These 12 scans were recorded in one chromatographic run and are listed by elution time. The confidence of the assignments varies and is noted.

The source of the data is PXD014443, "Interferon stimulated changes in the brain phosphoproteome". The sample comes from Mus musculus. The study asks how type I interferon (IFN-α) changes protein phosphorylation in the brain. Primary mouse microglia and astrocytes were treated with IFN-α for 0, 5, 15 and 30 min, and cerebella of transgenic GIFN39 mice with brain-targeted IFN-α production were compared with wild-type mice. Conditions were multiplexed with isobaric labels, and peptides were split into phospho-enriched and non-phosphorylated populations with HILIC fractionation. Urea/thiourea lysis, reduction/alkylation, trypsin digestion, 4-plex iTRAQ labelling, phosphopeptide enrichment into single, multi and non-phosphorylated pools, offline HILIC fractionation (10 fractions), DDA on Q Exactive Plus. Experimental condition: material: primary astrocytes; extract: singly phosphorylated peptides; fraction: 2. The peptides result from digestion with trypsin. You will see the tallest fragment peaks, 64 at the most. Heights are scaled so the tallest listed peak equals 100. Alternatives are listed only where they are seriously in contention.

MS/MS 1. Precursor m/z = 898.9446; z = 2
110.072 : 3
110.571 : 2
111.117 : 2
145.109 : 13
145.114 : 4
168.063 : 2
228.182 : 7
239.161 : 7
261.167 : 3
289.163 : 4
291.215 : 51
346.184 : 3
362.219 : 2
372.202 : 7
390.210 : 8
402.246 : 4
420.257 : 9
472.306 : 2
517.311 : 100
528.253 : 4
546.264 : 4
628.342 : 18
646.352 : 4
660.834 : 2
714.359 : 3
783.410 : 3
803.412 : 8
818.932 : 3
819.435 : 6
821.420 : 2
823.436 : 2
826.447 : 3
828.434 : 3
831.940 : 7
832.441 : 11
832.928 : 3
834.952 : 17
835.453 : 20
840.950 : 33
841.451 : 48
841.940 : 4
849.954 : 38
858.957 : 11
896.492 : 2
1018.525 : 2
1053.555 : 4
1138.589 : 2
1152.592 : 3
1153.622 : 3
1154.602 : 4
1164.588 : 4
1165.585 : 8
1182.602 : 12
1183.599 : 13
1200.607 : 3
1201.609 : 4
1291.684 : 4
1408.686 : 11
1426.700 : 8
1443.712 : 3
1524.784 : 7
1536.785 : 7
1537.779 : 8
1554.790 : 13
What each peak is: 291.215 = y1 +K[+144.1021], 420.257 = y2 +E, 517.311 = y3 +P, 646.352 = y4 +E, 783.410 = y5 +H, 896.492 = y6 +L, 289.163 = b2 +[+144.1021]-GS, 390.210 = b3 +T, 402.246 = y2-H2O, 628.342 = y4-H2O, 372.202 = b3-H2O, 546.264 = b5-H3PO4, 803.412 = b7-H3PO4, 1053.555 = b9-H3PO4, 1182.602 = b10-H3PO4, 1408.686 = b12-H3PO4, 261.167 = a2, 362.219 = a3, 849.954 = precursor-H3PO4++, 110.072 = immonium H, 145.109 = tag ion, 1183.599 = b10-H3PO4 M+1
Candidate: [+144.1021]-GSTS[+79.9663]STRLHEPEK[+144.1021] (40%); else [+144.1021]-GSTSS[+79.9663]TRLHEPEK[+144.1021] (40%); else [+144.1021]-GSTSST[+79.9663]RLHEPEK[+144.1021] (15%)

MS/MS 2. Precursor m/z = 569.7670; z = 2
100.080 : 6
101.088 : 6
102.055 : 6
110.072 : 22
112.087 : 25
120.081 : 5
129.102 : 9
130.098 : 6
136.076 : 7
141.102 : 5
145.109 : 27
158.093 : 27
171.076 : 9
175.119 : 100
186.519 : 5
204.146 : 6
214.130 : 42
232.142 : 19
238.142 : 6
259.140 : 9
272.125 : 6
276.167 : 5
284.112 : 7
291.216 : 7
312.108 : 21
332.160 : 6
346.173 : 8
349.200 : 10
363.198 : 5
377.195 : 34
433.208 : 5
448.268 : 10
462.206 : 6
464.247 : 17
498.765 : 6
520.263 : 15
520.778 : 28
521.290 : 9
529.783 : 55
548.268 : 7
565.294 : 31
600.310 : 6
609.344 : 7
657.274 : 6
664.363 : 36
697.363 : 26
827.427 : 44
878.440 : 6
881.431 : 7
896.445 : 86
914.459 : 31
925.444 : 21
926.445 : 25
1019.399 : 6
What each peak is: 175.119 = y1 +R, 276.167 = y2 +T, 363.198 = y3 +S, 464.247 = y4 +T, 565.294 = y5 +T, 664.363 = y6 +V, 827.427 = y7 +Y, 312.108 = b1 +[+144.1021]-S[+79.9663], 158.093 = y1-NH3, 259.140 = y2-NH3, 346.173 = y3-NH3, 548.268 = y5-NH3, 377.195 = b2-H3PO4, 657.274 = b4-H2O, 284.112 = a1, 520.778 = precursor-H3PO4++, 112.087 = immonium R-NH3, 136.076 = immonium Y, 145.109 = tag ion
Candidate: [+144.1021]-S[+79.9663]YVTTSTR (99%)
Molecular formula: C42[13C]3H76N12[15N]O19P

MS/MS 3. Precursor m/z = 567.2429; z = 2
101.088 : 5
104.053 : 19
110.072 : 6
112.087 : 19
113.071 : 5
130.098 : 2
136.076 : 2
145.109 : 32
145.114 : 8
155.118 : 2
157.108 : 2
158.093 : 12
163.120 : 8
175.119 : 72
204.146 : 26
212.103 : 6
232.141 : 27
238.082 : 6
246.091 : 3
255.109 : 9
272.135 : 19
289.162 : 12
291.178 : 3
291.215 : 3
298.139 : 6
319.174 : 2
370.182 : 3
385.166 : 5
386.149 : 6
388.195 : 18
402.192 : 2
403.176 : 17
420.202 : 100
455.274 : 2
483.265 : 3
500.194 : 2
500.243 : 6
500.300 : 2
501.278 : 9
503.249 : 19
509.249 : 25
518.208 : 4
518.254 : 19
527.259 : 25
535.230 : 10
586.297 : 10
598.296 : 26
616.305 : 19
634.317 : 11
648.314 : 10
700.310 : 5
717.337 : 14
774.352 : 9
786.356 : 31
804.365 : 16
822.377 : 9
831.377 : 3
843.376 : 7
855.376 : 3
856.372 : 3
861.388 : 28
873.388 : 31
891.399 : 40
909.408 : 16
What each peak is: 175.119 = y1 +R, 289.162 = y2 +N, 420.202 = y3 +M, 535.230 = y4 +D, 648.314 = y5 +L, 232.141 = b1 +[+144.1021]-S, 319.174 = b2 +S, 157.108 = y1-H2O, 158.093 = y1-NH3, 272.135 = y2-NH3, 402.192 = y3-H2O, 403.176 = y3-NH3, 518.208 = y4-NH3, 717.337 = y6-H3PO4, 804.365 = y7-H3PO4, 388.195 = b3-H3PO4, 501.278 = b4-H3PO4, 616.305 = b5-H3PO4, 861.388 = b7-H3PO4, 204.146 = a1, 291.178 = a2, 518.254 = precursor-H3PO4++, 246.091 = int(MN), 104.053 = immonium M, 112.087 = immonium R-NH3, 145.109 = tag ion
Candidate: [+144.1021]-SSS[+79.9663]LDMNR (99%)
Molecular formula: C38[13C]3H73N13[15N]O19PS

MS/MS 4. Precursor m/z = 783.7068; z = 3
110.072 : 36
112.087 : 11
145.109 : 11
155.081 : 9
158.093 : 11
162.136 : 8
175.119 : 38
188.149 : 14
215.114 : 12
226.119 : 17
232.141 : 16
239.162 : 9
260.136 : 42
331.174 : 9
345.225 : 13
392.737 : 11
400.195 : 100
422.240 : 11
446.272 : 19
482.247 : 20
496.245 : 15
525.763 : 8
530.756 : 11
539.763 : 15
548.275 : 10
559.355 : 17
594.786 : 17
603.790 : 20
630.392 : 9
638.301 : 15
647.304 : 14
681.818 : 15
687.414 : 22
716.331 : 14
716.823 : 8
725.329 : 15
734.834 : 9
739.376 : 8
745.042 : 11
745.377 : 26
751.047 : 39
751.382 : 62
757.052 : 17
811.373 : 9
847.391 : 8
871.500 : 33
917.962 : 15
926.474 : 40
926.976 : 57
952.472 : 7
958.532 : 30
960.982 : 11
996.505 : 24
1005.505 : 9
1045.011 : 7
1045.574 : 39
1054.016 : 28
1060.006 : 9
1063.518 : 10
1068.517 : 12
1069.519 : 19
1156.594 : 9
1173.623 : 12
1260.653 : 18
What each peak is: 175.119 = y1 +R, 232.141 = y2 +G, 345.225 = y3 +L, 446.272 = y4 +T, 559.355 = y5 +L, 630.392 = y6 +A, 687.414 = y7 +G, 392.737 = y8++ +P, 871.500 = y9 +S, 958.532 = y10 +S, 1173.623 = y12 +QS, 1260.653 = y13 +S, 926.474 = y19++, 260.136 = b1 +[+144.1021]-D, 331.174 = b2 +A, 158.093 = y1-NH3, 215.114 = y2-NH3, 1156.594 = y12-NH3, 917.962 = y19-NH3++, 960.982 = y20-H3PO4++, 996.505 = y21-H3PO4++, 400.195 = b3-H3PO4, 496.245 = b9-H3PO4++, 539.763 = b10-H3PO4++, 603.790 = b11-H3PO4++, 647.304 = b12-H3PO4++, 811.373 = b16-H3PO4++, 751.047 = precursor-H3PO4+++, 155.081 = int(PG), 226.119 = int(PGA), 110.072 = immonium H, 112.087 = immonium R-NH3, 145.109 = tag ion, 751.382 = precursor-H3PO4+++ M+1, 926.976 = y19++ M+1
Candidate: [+144.1021]-DAS[+79.9663]PGRGSHSQSSSPGALTLGR (99%)
Molecular formula: C89[13C]3H154N32[15N]O37P

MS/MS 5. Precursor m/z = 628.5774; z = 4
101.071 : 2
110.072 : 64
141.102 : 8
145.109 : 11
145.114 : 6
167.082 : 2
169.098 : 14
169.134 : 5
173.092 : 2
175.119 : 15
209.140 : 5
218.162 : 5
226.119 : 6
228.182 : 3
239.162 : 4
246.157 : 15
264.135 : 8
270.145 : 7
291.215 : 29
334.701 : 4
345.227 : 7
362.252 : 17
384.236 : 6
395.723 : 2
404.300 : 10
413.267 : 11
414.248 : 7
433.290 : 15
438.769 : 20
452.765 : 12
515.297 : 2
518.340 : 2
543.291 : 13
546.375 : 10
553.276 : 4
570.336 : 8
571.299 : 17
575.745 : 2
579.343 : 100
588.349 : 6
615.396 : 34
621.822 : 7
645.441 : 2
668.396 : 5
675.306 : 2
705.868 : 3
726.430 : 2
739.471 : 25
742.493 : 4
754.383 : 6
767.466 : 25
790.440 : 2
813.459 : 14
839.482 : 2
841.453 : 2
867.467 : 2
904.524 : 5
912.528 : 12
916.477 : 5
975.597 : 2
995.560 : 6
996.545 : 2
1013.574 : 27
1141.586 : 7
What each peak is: 175.119 = y1 +R, 790.440 = y5, 395.723 = y5++, 668.396 = b6, 334.701 = b6++, 767.466 = b7 +V, 384.236 = b7++, 904.524 = b8 +H, 452.765 = b8++, 916.477 = y7-H3PO4, 1141.586 = y9-H3PO4, 571.299 = y9-H3PO4++, 621.822 = y10-H3PO4++, 705.868 = y12-H3PO4++, 739.471 = a7, 270.145 = int(PAT), 101.071 = immonium Q, 110.072 = immonium H, 145.109 = tag ion
Candidate: [+144.1021]-RGPGVGVHVPATPQGS[+79.9663]PMK[+144.1021]DR (90%)
Molecular formula: C99[13C]6H176N33[15N]2O32PS

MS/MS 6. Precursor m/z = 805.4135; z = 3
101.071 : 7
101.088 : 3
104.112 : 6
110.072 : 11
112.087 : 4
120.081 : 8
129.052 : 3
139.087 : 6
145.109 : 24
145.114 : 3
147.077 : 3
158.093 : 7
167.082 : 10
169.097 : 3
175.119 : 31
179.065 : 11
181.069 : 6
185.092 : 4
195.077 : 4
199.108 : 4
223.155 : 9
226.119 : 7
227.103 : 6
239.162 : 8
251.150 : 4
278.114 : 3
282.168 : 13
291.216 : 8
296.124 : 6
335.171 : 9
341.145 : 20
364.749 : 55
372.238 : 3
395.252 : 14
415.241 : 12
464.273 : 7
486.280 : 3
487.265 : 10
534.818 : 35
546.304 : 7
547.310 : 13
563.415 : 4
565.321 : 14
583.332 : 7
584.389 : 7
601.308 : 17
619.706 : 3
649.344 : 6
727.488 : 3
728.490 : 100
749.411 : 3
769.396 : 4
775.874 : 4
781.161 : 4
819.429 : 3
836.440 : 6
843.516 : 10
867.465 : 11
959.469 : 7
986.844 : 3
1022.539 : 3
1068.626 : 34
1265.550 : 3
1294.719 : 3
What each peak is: 175.119 = y1 +R, 728.490 = y5, 364.749 = y5++, 843.516 = y6 +D, 1068.626 = y8 +PQ, 534.818 = y8++, 1294.719 = y10 +PE, 282.168 = b1 +[+144.1021]-H, 395.252 = b2 +L, 583.332 = b4 +ST, 158.093 = y1-NH3, 867.465 = y15-H3PO4++, 464.273 = b3-H2O, 565.321 = b4-H2O, 749.411 = b6-H2O, 836.440 = b7-H3PO4, 1022.539 = b9-H3PO4, 167.082 = int(PS-H2O), 169.097 = int(PA), 185.092 = int(PS), 199.108 = int(TP), 226.119 = int(PQ), 227.103 = int(PE), 341.145 = int(PQD), 101.071 = immonium Q, 110.072 = immonium H, 112.087 = immonium R-NH3, 145.109 = tag ion
Candidate: [+144.1021]-HLSTPSS[+79.9663]VSPEPQDPAK[+144.1021]LR (40%); else [+144.1021]-HLSTPS[+79.9663]SVSPEPQDPAK[+144.1021]LR (30%); else [+144.1021]-HLSTPSSVS[+79.9663]PEPQDPAK[+144.1021]LR (30%)

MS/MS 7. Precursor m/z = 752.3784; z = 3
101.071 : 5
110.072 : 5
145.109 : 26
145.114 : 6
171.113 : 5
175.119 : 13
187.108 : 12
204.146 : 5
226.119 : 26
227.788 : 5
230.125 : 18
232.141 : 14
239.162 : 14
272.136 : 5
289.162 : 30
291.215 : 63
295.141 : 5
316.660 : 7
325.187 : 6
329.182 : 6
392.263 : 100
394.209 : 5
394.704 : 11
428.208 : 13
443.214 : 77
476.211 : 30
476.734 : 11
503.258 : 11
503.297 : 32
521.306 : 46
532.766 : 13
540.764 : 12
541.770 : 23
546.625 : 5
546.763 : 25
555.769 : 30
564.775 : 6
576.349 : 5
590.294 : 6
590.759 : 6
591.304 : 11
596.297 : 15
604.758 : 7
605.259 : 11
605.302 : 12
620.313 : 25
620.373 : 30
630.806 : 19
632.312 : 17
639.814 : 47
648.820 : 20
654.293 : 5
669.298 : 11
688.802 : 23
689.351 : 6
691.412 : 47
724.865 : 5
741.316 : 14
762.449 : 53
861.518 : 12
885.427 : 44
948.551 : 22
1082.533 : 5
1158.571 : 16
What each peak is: 291.215 = y1 +K[+144.1021], 392.263 = y2 +T, 521.306 = y3 +E, 620.373 = y4 +V, 691.412 = y5 +A, 762.449 = y6 +A, 861.518 = y7 +V, 948.551 = y8 +S, 232.141 = b1 +[+144.1021]-S, 476.211 = b3 +ED, 632.312 = b4 +R, 316.660 = b4++, 604.758 = b9++, 654.293 = b10++ +V, 503.297 = y3-H2O, 885.427 = b7-H3PO4, 443.214 = b7-H3PO4++, 555.769 = b9-H3PO4++, 605.302 = b10-H3PO4++, 648.820 = b11-H3PO4++, 688.802 = b11-H2O++, 204.146 = a1, 171.113 = int(VA), 187.108 = int(VS), 226.119 = int(PQ), 272.136 = int(DR), 325.187 = int(PQV), 329.182 = int(SVAA), 101.071 = immonium Q, 145.109 = tag ion
Candidate: [+144.1021]-SEDRPSS[+79.9663]PQVSVAAVETK[+144.1021] (85%); else [+144.1021]-SEDRPS[+79.9663]SPQVSVAAVETK[+144.1021] (15%)
Molecular formula: C86[13C]6H156N25[15N]2O36P

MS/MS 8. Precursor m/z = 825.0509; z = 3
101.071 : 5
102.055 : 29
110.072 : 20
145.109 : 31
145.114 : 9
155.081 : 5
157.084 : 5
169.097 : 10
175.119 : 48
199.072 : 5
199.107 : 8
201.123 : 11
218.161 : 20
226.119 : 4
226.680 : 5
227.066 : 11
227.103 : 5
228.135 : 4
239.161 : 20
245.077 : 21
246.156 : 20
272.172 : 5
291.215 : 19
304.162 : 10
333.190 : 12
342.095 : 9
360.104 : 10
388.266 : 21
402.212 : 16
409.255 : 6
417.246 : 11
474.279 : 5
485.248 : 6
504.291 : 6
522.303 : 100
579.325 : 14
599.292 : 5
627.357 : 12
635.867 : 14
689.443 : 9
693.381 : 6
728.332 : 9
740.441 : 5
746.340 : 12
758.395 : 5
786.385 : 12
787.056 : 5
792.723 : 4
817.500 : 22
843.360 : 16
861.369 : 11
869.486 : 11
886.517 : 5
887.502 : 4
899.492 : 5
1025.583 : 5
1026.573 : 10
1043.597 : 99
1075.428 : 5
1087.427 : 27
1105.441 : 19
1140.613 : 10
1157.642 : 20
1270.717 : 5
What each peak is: 175.119 = y1 +R, 304.162 = y2 +E, 417.246 = y3 +I, 689.443 = y4 +K[+144.1021], 817.500 = y5 +Q, 409.255 = y5++, 1043.597 = y7 +PE, 522.303 = y7++, 1157.642 = y8 +N, 579.325 = y8++, 1270.717 = y9 +L, 635.867 = y9++, 693.381 = y10++ +D, 246.156 = b1 +[+144.1021]-T, 333.190 = b2 +S, 1025.583 = y7-H2O, 1026.573 = y7-NH3, 1140.613 = y8-NH3, 627.357 = y9-NH3++, 402.212 = b3-H3PO4, 746.340 = b6-H3PO4, 861.369 = b7-H3PO4, 1105.441 = b9-H3PO4, 218.161 = a1, 199.107 = int(PE-CO), 227.066 = int(ED-H2O), 227.103 = int(PE), 228.135 = int(LN), 245.077 = int(ED), 342.095 = int(DED-H2O), 360.104 = int(DED), 740.441 = int(PEQK[+144.1021]I), 869.486 = int(PEQK[+144.1021]IE), 101.071 = immonium Q, 102.055 = immonium E, 145.109 = tag ion
Candidate: [+144.1021]-TSS[+79.9663]TNEDEDLNPEQK[+144.1021]IER (80%); else [+144.1021]-TSST[+79.9663]NEDEDLNPEQK[+144.1021]IER (15%)

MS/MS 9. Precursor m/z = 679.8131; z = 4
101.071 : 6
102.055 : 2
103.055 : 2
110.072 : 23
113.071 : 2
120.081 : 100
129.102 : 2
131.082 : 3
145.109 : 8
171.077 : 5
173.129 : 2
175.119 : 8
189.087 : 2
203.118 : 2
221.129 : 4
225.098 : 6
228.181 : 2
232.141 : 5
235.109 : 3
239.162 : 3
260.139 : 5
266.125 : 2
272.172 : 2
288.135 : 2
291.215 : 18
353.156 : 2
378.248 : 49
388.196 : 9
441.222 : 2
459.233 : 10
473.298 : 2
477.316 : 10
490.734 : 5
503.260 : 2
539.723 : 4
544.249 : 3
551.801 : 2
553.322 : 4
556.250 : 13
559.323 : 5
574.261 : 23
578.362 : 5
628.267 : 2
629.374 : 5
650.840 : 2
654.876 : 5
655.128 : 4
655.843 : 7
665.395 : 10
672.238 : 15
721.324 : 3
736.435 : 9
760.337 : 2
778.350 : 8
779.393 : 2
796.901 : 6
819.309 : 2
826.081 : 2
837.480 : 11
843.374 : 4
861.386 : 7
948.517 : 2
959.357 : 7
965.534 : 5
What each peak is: 291.215 = y1 +K[+144.1021], 378.248 = y2 +S, 477.316 = y3 +V, 239.162 = y3++, 578.362 = y4 +T, 665.395 = y5 +S, 736.435 = y6 +A, 837.480 = y7 +T, 965.534 = y8 +Q, 551.801 = y9++ +H, 796.901 = y14++, 232.141 = b1 +[+144.1021]-S, 672.238 = b5, 819.309 = b6 +F, 948.517 = y8-NH3, 650.840 = y11-NH3++, 388.196 = b3-H3PO4, 459.233 = b4-H3PO4, 574.261 = b5-H3PO4, 721.324 = b6-H3PO4, 778.350 = b7-H3PO4, 959.357 = b8-H2O, 171.077 = int(ST-H2O), 189.087 = int(ST), 225.098 = int(SH), 235.109 = int(FS), 266.125 = int(HQ), 353.156 = int(QSH), 101.071 = immonium Q, 110.072 = immonium H, 120.081 = immonium F, 145.109 = tag ion
Candidate: [+144.1021]-SSS[+79.9663]ADFGTFSTSQSHQTASTVSK[+144.1021] (50%); else [+144.1021]-SS[+79.9663]SADFGTFSTSQSHQTASTVSK[+144.1021] (45%)

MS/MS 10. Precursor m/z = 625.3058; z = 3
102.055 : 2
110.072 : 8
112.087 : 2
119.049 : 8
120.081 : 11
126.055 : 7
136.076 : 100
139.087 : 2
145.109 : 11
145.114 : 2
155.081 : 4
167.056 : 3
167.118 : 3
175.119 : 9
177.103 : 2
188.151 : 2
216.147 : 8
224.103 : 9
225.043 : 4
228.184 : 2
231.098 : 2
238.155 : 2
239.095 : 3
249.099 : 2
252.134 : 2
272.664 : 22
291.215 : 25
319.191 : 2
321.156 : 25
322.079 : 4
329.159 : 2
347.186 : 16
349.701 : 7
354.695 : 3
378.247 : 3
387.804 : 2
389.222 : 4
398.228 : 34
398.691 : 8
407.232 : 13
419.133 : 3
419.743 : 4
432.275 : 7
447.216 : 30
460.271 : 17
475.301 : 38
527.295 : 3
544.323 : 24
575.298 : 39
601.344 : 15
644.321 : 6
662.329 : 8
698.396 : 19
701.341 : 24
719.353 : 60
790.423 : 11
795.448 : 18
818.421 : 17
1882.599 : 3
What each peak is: 291.215 = y1 +K[+144.1021], 378.247 = y2 +S, 475.301 = y3 +P, 238.155 = y3++, 398.691 = y6++ +PGS[+79.9663], 447.216 = y7++ +P, 216.147 = b1 +[+144.1021]-A, 347.186 = b2 +M, 460.271 = b3 +L, 575.298 = b4 +D, 662.329 = b5 +S, 719.353 = b6 +G, 818.421 = b7 +V, 544.323 = y4-H3PO4, 272.664 = y4-H3PO4++, 601.344 = y5-H3PO4, 698.396 = y6-H3PO4, 349.701 = y6-H3PO4++, 795.448 = y7-H3PO4, 398.228 = y7-H3PO4++, 644.321 = b5-H2O, 701.341 = b6-H2O, 188.151 = a1, 319.191 = a2, 432.275 = a3, 790.423 = a7, 155.081 = int(PG), 252.134 = int(PPG), 322.079 = int(PGS[+79.9663]), 419.133 = int(PPGS[+79.9663]), 136.076 = immonium Y, 145.109 = tag ion
Candidate: [+144.1021]-AMLDSGVYPPGS[+79.9663]PSK[+144.1021] (99%)
Molecular formula: C74[13C]6H129N18[15N]2O27PS

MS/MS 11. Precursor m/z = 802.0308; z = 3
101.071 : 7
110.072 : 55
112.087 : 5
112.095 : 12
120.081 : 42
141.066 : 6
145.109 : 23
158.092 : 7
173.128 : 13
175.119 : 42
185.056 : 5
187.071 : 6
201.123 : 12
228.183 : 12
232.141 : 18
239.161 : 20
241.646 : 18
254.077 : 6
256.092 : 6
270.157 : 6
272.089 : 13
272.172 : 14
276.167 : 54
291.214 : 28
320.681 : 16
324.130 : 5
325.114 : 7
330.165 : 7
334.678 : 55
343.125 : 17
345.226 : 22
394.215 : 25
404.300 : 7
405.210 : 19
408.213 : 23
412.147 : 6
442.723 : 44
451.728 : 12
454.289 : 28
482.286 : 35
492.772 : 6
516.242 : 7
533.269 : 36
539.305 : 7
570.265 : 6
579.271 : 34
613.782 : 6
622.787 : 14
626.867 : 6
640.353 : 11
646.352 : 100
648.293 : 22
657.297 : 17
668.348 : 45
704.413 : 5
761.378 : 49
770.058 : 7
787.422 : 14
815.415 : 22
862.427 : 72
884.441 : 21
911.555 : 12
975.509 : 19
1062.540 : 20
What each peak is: 175.119 = y1 +R, 276.167 = y2 +T, 405.210 = y3 +E, 533.269 = y4 +Q, 646.352 = y5 +I, 761.378 = y6 +D, 862.427 = y7 +T, 975.509 = y8 +L, 1062.540 = y9 +S, 232.141 = b1 +[+144.1021]-S, 345.226 = b2 +L, 482.286 = b3 +H, 241.646 = b3++, 539.305 = b4 +G, 270.157 = b4++, 668.348 = b5 +E, 334.678 = b5++, 815.415 = b6 +F, 408.213 = b6++, 451.728 = b7++ +S, 158.092 = y1-NH3, 516.242 = y4-NH3, 884.441 = b7-H2O, 442.723 = b7-H2O++, 579.271 = b10-H3PO4++, 622.787 = b11-H3PO4++, 454.289 = a3, 640.353 = a5, 787.422 = a6, 173.128 = int(SL-CO), 187.071 = int(GE), 201.123 = int(SL), 324.130 = int(HGE), 330.165 = int(LTD), 101.071 = immonium Q, 110.072 = immonium H, 112.087 = immonium R-NH3, 120.081 = immonium F, 145.109 = tag ion
Candidate: [+144.1021]-SLHGEFSAS[+79.9663]DSSLTDIQETR (55%); else [+144.1021]-SLHGEFS[+79.9663]ASDSSLTDIQETR (30%); else [+144.1021]-SLHGEFSASDS[+79.9663]SLTDIQETR (15%)

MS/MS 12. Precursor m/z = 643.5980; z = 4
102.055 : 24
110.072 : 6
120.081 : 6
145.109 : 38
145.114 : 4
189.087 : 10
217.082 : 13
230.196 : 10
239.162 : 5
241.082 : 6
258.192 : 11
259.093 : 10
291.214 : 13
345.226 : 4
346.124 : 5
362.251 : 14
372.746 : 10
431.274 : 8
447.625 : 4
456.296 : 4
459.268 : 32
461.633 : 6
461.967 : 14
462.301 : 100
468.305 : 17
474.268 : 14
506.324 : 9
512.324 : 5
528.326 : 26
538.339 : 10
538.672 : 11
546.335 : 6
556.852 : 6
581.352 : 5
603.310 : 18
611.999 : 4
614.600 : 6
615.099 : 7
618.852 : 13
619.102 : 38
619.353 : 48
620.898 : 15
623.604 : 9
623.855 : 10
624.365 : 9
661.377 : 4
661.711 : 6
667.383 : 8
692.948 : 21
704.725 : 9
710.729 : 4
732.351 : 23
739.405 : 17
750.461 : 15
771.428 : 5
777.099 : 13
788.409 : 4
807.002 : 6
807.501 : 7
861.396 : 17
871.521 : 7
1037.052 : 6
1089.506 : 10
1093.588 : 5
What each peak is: 291.214 = y1 +K[+144.1021], 362.251 = y2 +A, 258.192 = b1 +[+144.1021]-I, 345.226 = b2 +S, 474.268 = b3 +E, 603.310 = b4 +E, 732.351 = b5 +E, 861.396 = b6 +E, 1089.506 = b8 +LD, 431.274 = y3-H3PO4, 528.326 = y4-H3PO4, 506.324 = y8-H3PO4++, 692.948 = y10-H3PO4++, 750.461 = y11-H3PO4++, 807.002 = y12-H3PO4++, 871.521 = y13-H3PO4++, 230.196 = a1, 619.102 = precursor-H3PO4++++, 346.124 = int(SEE), 102.055 = immonium E, 145.109 = tag ion, 619.353 = precursor-H3PO4++++ M+1, 807.501 = y12-H3PO4++ M+1
Candidate: [+144.1021]-ISEEEELDTK[+144.1021]LTRIPS[+79.9663]AK[+144.1021] (60%); else [+144.1021]-ISEEEELDTK[+144.1021]LT[+79.9663]RIPSAK[+144.1021] (35%)